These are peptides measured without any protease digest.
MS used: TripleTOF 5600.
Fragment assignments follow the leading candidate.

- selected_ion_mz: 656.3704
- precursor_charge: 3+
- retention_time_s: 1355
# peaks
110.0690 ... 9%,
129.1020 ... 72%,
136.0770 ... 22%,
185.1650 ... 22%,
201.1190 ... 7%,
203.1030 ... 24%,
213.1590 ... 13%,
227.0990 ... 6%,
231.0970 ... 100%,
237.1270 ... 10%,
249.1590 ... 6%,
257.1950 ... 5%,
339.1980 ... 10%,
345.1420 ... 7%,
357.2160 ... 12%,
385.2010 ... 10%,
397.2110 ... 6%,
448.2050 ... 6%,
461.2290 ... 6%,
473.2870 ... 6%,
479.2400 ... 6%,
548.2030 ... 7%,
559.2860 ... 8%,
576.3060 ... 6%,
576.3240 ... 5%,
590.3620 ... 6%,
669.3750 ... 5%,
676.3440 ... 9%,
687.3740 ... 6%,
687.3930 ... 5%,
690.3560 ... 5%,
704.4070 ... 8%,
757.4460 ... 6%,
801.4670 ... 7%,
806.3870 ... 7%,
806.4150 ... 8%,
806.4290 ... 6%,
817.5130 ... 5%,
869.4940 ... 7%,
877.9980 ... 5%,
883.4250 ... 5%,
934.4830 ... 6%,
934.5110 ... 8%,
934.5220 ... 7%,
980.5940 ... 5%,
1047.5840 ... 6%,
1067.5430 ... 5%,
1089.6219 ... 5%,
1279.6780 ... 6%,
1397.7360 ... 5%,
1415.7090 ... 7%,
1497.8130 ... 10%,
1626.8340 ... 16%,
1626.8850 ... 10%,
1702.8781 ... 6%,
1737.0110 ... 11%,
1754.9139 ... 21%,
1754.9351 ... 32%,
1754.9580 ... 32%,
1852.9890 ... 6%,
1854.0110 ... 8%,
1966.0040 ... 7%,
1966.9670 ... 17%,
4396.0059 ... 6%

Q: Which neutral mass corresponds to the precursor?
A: Using (m/z − 1.00728) × 3, the mass is 1966.089 Da.

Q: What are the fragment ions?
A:
136.0770: imm. Y
185.1650: a2
213.1590: b2
231.0970: y2
345.1420: y3
357.2160: VKE internal
548.2030: y5-NH3
757.4460: b7
806.4150: y7
877.9980: y15++
934.5110: y8
1047.5840: y9
1497.8130: y13
1626.8340: y14
1737.0110: b15
1754.9351: y15
1854.0110: y16

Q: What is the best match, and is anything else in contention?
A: IVKEVSTYIKKIGYNPD (0.99)